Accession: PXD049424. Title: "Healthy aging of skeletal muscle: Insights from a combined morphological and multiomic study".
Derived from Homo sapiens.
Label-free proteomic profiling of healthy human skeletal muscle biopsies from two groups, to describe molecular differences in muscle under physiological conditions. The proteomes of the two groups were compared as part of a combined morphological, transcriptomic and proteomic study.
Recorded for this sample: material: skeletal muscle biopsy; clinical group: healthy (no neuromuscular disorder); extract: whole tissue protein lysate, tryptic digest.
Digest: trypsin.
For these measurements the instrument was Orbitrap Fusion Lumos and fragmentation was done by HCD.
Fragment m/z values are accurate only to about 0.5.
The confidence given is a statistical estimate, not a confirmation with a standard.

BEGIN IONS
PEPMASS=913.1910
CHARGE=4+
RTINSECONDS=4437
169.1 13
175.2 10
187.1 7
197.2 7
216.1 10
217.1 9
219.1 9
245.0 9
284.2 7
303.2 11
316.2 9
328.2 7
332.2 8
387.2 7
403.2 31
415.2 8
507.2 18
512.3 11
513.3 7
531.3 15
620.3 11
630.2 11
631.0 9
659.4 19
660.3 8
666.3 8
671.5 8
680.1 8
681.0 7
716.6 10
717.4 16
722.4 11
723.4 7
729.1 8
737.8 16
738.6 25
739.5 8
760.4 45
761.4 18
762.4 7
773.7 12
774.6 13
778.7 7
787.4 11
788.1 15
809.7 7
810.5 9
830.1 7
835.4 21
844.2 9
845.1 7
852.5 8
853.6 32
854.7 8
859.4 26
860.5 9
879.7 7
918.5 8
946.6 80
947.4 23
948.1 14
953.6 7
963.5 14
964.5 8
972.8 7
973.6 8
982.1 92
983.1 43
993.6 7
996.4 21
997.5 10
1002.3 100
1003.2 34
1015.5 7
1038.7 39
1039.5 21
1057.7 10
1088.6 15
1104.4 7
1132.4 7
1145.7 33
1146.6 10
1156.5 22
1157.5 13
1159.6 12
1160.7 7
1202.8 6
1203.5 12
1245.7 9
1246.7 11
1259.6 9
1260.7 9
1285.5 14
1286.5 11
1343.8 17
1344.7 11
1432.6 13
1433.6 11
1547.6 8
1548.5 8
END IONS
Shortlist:
  KSPFFDIKPVSIDVIAGESADFEC[Carbamidomethyl]HVTGAQPMR via the M+1 peak (prob. 65%)
  anything else (prob. 35%)
Fragment ions: y1 175.2 | y3 403.2 | y4 531.3 | y6 659.4 | y7 760.4 | y8 859.4 | y9 996.4 | y10 1156.5 | y11 1285.5 | y12 1432.6 | y13 1547.6 | y15^2 853.6 | y17^2 946.6 | y18^2 982.1 | y19^2 1038.7 | y21^2 1145.7 | y23^2 1245.7 | y25^2 1343.8 | b2 216.1 | b6 722.4 | b7 835.4 | b8 963.5 | b10 1159.6 | b11 1246.7 | b14^2 787.4 | b15^2 844.2 | y6 iso1 660.3 | y7 iso1 761.4 | y8 iso1 860.5 | b8 iso1 964.5 | y9 iso1 997.5 | y10 iso1 1157.5 | b10 iso1 1160.7 | y11 iso1 1286.5 | y12 iso1 1433.6 | y13 iso1 1548.5